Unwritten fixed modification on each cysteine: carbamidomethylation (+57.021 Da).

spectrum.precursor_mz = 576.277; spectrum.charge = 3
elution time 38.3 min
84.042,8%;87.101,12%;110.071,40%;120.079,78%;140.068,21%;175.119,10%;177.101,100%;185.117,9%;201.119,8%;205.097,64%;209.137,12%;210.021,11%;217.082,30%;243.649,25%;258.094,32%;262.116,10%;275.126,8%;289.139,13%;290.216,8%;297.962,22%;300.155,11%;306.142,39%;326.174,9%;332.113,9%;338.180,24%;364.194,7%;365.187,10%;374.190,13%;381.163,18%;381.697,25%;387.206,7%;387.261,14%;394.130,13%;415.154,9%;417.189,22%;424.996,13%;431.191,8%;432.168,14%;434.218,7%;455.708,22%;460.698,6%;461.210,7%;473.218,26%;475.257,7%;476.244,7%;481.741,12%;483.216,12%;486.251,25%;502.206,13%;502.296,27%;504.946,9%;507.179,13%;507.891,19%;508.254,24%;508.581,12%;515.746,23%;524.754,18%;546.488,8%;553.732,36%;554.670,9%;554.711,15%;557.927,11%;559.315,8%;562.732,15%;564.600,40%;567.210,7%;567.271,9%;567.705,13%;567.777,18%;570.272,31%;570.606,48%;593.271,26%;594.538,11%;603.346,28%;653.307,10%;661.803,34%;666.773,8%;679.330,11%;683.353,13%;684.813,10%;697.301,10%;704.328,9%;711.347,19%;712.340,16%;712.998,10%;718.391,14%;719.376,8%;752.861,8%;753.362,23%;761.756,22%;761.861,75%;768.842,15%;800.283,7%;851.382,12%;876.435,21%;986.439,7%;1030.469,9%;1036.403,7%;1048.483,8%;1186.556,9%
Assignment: GFTVHHGDGTDTDVLR
Match confidence: very high, 99%
Backbone bonds with an ion: 9 of 15 | Protein match: NAD-dependent epimerase/dehydratase family protein (kefC, I3R641) | Taxon: Haloferax mediterranei | Observed mass: 1725.809 Da
Peak assignments: 175.12 (y1), 502.30 (y4), 603.35 (y5), 876.44 (y8), 1048.48 (y10), 524.75 (y10²⁺), 593.27 (y11²⁺), 661.80 (y12²⁺), 711.35 (y13²⁺), 761.86 (y14²⁺), 205.10 (b2), 306.14 (b3), 679.33 (b6), 851.38 (b8), 562.73 (b11²⁺), 1030.47 (y10-H2O), 515.75 (y10-H2O²⁺), 653.31 (y12-NH3²⁺), 752.86 (y14-H2O²⁺), 753.36 (y14-NH3²⁺), 387.21 (b4-H2O), 417.19 (b8-H2O²⁺), 553.73 (b11-H2O²⁺), 177.10 (a2), 570.27 (prec-H2O³⁺), 570.61 (prec-NH3³⁺), 217.08 (int TD), 275.13 (int HH), 338.18 (int TVH), 374.19 (int VHH), 110.07 (imm H), 120.08 (imm F)

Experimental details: Species: Haloferax mediterranei ATCC 33500. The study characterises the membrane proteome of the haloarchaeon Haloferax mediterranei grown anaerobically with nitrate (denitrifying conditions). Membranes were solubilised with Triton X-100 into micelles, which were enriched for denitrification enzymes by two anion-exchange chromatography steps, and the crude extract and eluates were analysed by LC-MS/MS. Experimental condition: strain: R-4 (ATCC 33500); material: membrane fraction (detergent micelles); genotype: wild type; treatment: anaerobic with 50 mM nitrate (denitrifying); time: 6 days anaerobic incubation; medium: 20% salt water with 0.5% yeast extract; extract: Triton X-100 solubilised membrane proteins; method: reversed-phase peptide LC, positive ESI QTOF, Auto MS/MS. Digested with trypsin. Fragmentation mode: CID.